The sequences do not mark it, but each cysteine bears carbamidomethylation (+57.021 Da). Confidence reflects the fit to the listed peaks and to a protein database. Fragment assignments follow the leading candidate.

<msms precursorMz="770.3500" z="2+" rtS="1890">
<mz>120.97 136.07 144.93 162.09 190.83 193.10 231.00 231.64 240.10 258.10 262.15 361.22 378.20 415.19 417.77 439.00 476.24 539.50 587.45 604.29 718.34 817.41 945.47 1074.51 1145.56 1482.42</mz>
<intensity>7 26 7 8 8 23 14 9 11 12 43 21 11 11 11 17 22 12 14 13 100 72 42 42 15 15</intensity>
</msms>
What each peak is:
mz,ion
262.15,y_2+ +SR
361.22,y_3+ +V
476.24,y_4+ +D
604.29,y_5+ +Q
718.34,y_6+ +N
817.41,y_7+ +V
945.47,y_8+ +Q
1074.51,y_9+ +E
1145.56,y_10+ +A
193.10,a_2+
240.10,internal EQ-H2O
258.10,internal EQ
136.07,immonium Y
Peptide matches:
1) GYSSAEQVNQDVSR, probability 99%
Calculated mass: 1538.6961 Da
Precursor mass error: -6.9 ppm
Share of listed intensity explained: 75%
Bond coverage: 9 of 13
Protein: Protein FAM219B (FAM219B, Q5XKK7)
Protein positions: 138-151
Organism: Homo sapiens
Observed mass: 1538.685 Da
Stretches of unproven order: G1-S4, S13-R14

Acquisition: Source organism: Homo sapiens. How were the ions fragmented? By HCD.